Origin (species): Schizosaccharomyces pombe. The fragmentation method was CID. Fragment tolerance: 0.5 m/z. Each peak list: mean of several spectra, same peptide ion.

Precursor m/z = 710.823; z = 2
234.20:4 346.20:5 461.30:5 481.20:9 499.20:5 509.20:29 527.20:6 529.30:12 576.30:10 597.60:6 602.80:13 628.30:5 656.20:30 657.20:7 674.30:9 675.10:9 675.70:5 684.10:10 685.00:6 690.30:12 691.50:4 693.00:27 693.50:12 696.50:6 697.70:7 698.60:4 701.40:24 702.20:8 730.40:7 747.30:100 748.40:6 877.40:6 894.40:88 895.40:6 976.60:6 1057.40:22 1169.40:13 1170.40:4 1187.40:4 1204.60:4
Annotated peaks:
m/z 234.20: y_2 +SK
m/z 461.30: y_4 +NL
m/z 576.30: y_5 +D
m/z 690.30: y_6 +N
m/z 747.30: y_7 +G
m/z 894.40: y_8 +F
m/z 529.30: y_9^2+ +Y
m/z 1204.60: y_10 +F
m/z 602.80: y_10^2+
m/z 527.20: b_4
m/z 674.30: b_5 +F
m/z 1187.40: b_10
m/z 730.40: y_7-NH3
m/z 877.40: y_8-NH3
m/z 346.20: b_3-H2O
m/z 509.20: b_4-H2O
m/z 656.20: b_5-H2O
m/z 1169.40: b_10-H2O
m/z 499.20: a_4
m/z 1057.40: y_9 or b_9-NH3
m/z 748.40: y_7 isotope
m/z 895.40: y_8 isotope
Ranking:
#1 ESFYFGNDNLSK [0.99]
Modifications: none | Elemental formula: C64H89N15O22 | Theoretical neutral mass: 1419.6307 Da | Intensity explained: 72% | Bond coverage: 8 of 11